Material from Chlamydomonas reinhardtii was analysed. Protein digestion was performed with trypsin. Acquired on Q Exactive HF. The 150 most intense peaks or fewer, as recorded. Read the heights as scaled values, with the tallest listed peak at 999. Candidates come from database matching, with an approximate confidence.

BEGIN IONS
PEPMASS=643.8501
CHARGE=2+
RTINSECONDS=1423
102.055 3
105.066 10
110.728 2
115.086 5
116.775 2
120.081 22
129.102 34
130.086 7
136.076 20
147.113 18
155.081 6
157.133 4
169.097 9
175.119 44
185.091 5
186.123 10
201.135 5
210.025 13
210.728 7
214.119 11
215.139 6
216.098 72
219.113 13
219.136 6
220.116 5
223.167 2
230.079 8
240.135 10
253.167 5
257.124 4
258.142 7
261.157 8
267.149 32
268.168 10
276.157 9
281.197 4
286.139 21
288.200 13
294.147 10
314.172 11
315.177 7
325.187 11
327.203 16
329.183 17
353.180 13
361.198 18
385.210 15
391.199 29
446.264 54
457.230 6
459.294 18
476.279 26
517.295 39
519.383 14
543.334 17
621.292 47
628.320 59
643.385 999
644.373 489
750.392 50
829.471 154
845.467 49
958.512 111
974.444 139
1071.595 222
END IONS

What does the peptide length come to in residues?
A total of 12 residues.

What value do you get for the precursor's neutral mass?
1285.686 Da, i.e. (m/z − 1.00728) × 2.

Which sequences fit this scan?
1. SQIEAIQAGIEK - very strong, 99%

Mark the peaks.
102.055 Imm-E; 129.102 y1-H2O+; 130.086 y1-NH3+; 147.113 y1+; 216.098 b2+; 257.124 int. QAG; 258.142 y2-H2O+; 276.157 y2+; 314.172 y6-H2O++; 329.183 b3+; 446.264 y4+; 517.295 y5+; 628.320 y6-NH3+; 829.471 y8+; 958.512 y9+; 1071.595 y10+

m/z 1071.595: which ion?
m/z 1071.595 is identified as y10+, representing the last 10 residues (IEAIQAGIEK), charge 1+.

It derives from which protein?
TrmE-type G domain-containing protein (CHLRE_16g681238v5, A0A2K3CVZ3), residues 379 to 390.